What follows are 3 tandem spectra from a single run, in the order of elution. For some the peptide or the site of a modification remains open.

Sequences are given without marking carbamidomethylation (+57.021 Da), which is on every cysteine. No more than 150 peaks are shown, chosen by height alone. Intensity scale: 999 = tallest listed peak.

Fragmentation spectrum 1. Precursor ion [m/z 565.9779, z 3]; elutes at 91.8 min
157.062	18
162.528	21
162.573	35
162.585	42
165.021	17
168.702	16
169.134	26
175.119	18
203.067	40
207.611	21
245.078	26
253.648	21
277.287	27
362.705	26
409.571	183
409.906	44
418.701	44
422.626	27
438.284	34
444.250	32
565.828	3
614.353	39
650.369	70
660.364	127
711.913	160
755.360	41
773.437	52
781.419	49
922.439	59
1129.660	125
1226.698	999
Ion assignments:
175.12  y1
1226.70  y11
711.91  y13^2+
203.07  b2
660.36  b13-H2O^2+
438.28  int ALRP
Proposed peptide: SDAPVPPVFSALRPSR (80%)

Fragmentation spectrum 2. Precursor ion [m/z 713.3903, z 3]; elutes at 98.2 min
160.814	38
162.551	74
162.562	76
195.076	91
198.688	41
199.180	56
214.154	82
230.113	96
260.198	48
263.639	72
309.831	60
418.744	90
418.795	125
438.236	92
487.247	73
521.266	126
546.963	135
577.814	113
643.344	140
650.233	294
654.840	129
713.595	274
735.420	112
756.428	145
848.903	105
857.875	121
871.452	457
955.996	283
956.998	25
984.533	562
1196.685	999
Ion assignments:
643.34  y5
756.43  y6
871.45  y7
984.53  y8
956.00  y16^2+
521.27  b9^2+
577.81  b10^2+
Proposed peptide: VKSRPTDQELLDLYGLYK (90%)
PTMs: none
Intensity explained: 36%

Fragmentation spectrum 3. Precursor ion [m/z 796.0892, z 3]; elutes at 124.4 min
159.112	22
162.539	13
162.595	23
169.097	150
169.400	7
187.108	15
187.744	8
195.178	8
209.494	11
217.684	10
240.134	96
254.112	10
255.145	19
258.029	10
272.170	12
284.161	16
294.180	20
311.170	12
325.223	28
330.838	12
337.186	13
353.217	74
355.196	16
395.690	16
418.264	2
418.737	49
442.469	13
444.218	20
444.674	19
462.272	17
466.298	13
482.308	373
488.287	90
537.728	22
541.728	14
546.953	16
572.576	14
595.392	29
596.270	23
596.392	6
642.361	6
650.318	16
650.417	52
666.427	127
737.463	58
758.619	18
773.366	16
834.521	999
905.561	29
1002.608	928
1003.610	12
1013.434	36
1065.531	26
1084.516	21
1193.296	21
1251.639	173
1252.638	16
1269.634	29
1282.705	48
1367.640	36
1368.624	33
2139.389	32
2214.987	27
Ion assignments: nothing assigned
Proposed peptide: unidentified

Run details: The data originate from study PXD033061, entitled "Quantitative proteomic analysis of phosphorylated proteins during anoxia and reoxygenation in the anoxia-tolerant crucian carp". Organism of origin: Carassius carassius. Brain tissue lysed, acetone-precipitated, reduced, alkylated and trypsin-digested; phosphopeptides enriched on TiO2; nano-LC C18 50 cm, 180 min gradient; Q Exactive data-dependent top-10 HCD, label-free quantitation. Conditions of this sample: material: brain; extract: phosphopeptides (TiO2 enrichment). Protein cleavage by trypsin. Instrument: Q Exactive.